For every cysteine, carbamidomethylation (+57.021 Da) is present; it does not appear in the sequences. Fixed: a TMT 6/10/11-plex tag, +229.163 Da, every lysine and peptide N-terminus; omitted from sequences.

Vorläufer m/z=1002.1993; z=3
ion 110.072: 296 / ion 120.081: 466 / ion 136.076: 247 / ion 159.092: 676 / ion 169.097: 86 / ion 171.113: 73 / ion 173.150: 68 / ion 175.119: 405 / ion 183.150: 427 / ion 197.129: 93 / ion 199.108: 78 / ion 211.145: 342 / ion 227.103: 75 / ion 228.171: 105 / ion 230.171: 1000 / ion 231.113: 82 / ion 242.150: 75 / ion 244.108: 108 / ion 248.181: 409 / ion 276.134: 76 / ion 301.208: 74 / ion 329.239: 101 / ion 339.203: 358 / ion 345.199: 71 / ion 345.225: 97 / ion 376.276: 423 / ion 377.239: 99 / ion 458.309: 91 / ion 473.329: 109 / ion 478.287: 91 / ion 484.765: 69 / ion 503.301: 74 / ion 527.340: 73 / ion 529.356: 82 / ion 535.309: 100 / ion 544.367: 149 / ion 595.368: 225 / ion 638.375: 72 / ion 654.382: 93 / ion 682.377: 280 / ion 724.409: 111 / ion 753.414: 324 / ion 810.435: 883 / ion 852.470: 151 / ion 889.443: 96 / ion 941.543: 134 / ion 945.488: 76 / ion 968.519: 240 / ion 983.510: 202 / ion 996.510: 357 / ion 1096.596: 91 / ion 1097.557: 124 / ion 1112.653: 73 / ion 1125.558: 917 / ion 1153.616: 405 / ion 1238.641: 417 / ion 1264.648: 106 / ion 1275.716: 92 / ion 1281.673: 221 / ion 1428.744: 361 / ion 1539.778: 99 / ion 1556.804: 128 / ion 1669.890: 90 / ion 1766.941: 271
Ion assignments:
mz,ion
175.12,y1 +R
345.23,y3 +AV
458.31,y4 +L
595.37,y5 +H
724.41,y6 +E
852.47,y7 +Q
983.51,y8 +M
1096.60,y9 +L
1153.62,y10 +G
1281.67,y11 +Q
1428.74,y12 +F
1556.80,y13 +Q
1669.89,y14 +L
1766.94,y15 +P
377.24,b1 +F
478.29,b2 +T
535.31,b3 +G
682.38,b4 +F
753.41,b5 +A
810.44,b6 +G
996.51,b7 +W
1125.56,b8 +E
1238.64,b9 +L
1264.65,y11-17
1539.78,y13-17
654.38,a4
968.52,a7
1097.56,a8
171.11,int GL
183.15,int LP-28
211.15,int LP
242.15,int LQ
244.11,int GW
276.13,int QF
339.20,int PLQ
110.07,immonium H
120.08,immonium F
159.09,immonium W
230.17,tag ion
Leading candidate: FTGFAGWELPLQFQGLMQEHLAVR (prob. 99%)
PTMs: only the fixed ones
Formula: C138[13C]4H211N34[15N]O35S
Theoretical neutral mass: 3003.5632 Da
Mass error: +4.3 ppm
Intensity explained: 78%
Bonds covered: 22 of 23
Taxon: Synechococcus elongatus
Residues whose order the peaks leave open: A22-V23

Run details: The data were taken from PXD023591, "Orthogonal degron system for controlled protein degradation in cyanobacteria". In terms of species, the sample is from Synechococcus elongatus PCC 7942 = FACHB-805. Proteins were subjected to digestion with trypsin.